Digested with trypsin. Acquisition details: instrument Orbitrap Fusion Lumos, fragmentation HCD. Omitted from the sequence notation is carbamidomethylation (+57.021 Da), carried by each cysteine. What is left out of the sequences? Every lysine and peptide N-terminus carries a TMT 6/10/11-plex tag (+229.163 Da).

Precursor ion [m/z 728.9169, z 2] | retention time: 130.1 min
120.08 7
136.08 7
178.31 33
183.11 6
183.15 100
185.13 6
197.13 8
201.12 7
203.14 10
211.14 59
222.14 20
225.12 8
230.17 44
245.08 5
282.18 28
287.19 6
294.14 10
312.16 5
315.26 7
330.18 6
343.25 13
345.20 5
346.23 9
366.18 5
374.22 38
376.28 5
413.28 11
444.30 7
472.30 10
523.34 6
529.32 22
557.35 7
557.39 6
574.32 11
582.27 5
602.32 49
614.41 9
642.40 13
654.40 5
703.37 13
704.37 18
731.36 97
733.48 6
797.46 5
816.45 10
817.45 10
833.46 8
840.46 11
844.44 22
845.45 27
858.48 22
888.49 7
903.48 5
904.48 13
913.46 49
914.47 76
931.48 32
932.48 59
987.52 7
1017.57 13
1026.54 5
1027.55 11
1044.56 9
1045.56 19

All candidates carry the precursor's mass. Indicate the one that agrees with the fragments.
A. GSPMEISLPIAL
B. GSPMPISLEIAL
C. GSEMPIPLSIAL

(A)

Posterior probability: 99%
Interpreted peaks: {"y2-H2O": 185.13, "y2": 203.14, "intact tag": 230.17, "internal PIA": 282.18, "b1": 287.19, "a2": 346.23, "b2": 374.22, "y4": 413.28, "a4": 574.32, "b4": 602.32, "a5": 703.37, "b5": 731.36, "a6": 816.45, "a6 iso1": 817.45, "b6": 844.44, "a7": 903.48, "b7-H2O": 913.46, "b7": 931.48, "b8-H2O": 1026.54, "b8": 1044.56}